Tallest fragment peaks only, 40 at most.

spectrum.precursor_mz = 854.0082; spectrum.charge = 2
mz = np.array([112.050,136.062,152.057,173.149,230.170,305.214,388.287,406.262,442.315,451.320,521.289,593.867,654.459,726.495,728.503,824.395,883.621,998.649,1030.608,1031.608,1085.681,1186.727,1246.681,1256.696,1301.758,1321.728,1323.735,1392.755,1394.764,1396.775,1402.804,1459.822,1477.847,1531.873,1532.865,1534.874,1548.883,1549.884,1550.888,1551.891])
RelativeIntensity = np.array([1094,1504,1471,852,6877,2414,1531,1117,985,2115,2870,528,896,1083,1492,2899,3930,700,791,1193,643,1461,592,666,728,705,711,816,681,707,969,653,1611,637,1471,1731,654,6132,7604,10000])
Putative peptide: [TMTpro]-TDTSDK[TMTpro]K[TMTpro]
Probability correct: 99%
Modified residues: a TMTpro tag on the N-terminus, a TMTpro tag on K6 and a TMTpro tag on K7
Precursor error: -0.8 ppm
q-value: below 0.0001
Protein's organism: Homo sapiens
Neutral mass: 1706.002 Da
Fragment annotation:
y1: 451.320
y2: 883.621
y3: 998.649
y4: 1085.681
y5: 1186.727
y5^2+: 593.867
y6: 1301.758
b1: 406.262
b2: 521.289
b5: 824.395
b6: 1256.696
tag ion: 305.214

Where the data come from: The sample is from Homo sapiens. The digestion used trypsin. MS2 spectra: HCD, acquired on Orbitrap Exploris 480.